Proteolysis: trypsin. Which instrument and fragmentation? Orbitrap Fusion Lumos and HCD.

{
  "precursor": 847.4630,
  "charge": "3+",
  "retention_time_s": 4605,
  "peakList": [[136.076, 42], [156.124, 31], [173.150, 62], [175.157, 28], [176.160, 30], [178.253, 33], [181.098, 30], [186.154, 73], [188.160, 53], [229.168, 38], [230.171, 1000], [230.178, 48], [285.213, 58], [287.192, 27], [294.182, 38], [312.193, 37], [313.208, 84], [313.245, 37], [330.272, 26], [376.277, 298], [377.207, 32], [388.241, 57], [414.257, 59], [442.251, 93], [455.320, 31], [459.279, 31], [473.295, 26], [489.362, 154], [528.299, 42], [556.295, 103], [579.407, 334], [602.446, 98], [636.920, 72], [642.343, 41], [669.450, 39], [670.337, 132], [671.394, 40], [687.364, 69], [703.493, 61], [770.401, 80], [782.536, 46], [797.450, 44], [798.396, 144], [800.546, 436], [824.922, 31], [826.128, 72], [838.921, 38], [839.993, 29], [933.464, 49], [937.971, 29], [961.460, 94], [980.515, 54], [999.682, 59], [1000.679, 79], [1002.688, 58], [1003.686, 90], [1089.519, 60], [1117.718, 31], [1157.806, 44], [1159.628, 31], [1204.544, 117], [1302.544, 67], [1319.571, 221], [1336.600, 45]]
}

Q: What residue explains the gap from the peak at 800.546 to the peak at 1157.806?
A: Delta = 357.260; match: lysine (K) with a TMT 6/10/11-plex tag (residue mass 357.258).

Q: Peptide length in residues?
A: Its length is 15 residues.

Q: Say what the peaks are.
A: {"376.277": "y1 +K(tmt)", "489.362": "y2 +L", "602.446": "y3 +L", "703.493": "y4 +T", "800.546": "y5 +P", "1157.806": "y6 +K(tmt)", "579.407": "y6^2", "636.920": "y7^2 +D", "839.993": "y10^2 +YQD", "377.207": "b1 +(tmt)-M(ox)", "782.536": "y5-H2O", "442.251": "b2-CH4SO", "556.295": "b3-CH4SO", "670.337": "b4-CH4SO", "798.396": "b5-CH4SO", "1089.519": "b7-CH4SO", "1204.544": "b8-CH4SO", "1319.571": "b9-CH4SO", "961.460": "b12-NH3^2", "826.128": "prec-CH4SO^3", "294.182": "internal-PTL-H2O", "312.193": "internal-PTL", "669.450": "internal-K(tmt)PTL", "671.394": "internal-DK(tmt)PT", "136.076": "imm Y", "230.171": "tag ion"}

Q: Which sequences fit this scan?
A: (tmt)-M(ox)ENNQYQDDK(tmt)PTLLK(tmt)
Est. probability: 99%
Next best: none found

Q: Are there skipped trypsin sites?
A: None present.

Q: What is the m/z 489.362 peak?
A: For m/z 489.362, the assignment is y2: the last 2 residues (LK), charge 1+.

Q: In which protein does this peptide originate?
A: EcsC family protein (Dhaf_0635, B8FV54), residues 1 to 15.

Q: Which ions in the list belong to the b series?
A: b1.